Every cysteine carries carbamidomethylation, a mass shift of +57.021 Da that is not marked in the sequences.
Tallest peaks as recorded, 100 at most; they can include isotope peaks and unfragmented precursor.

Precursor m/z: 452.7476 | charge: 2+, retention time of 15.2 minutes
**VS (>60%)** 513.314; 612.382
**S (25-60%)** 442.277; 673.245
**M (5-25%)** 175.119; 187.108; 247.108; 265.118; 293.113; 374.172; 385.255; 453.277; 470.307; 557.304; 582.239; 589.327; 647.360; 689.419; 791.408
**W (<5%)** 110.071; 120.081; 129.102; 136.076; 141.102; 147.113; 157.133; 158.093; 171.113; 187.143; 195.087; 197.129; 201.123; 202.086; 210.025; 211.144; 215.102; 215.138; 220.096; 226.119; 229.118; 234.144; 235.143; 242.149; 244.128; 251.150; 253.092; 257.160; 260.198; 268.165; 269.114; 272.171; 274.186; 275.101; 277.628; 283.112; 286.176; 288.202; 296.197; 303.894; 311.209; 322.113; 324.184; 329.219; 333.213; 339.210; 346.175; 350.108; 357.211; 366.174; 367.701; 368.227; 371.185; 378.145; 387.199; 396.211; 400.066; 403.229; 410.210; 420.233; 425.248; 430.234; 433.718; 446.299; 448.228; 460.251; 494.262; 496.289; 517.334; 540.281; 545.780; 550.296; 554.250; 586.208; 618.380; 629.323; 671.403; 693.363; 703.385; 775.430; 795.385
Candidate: EYVAGPLR (confidence 99%)
Modifications: none
Molecular formula: C41H65N11O12
Precursor error: -0.8 ppm
Backbone bonds with an ion: 6 of 7
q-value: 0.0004
Protein: glutathione transferase (PPAR00522_LOCUS13798, A0A7S0V6R1)
Residues: 200-207
Fragment ions: 136.08 -> imm. Y; 158.09 -> y1-17; 171.11 -> int. VA; 175.12 -> y1; 211.14 -> int. PL; 226.12 -> int. AGP; 257.16 -> y5^2; 265.12 -> a2; 268.17 -> int. GPL; 275.10 -> b2-18; 288.20 -> y2; 293.11 -> b2; 368.23 -> y3-17; 374.17 -> b3-18; 385.26 -> y3; 425.25 -> y4-17; 442.28 -> y4; 496.29 -> y5-17; 513.31 -> y5; 612.38 -> y6

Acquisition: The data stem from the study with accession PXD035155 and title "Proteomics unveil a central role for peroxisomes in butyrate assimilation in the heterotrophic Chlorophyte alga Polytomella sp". Material from Polytomella sp. SAG 198.80 was analysed. Sample conditions: strain: SAG 198.80; material: cells; medium: HBP medium with butyrate (1 gC/L); time: exponential growth phase. Digestion was done with trypsin. MS/MS acquired on Q Exactive HF.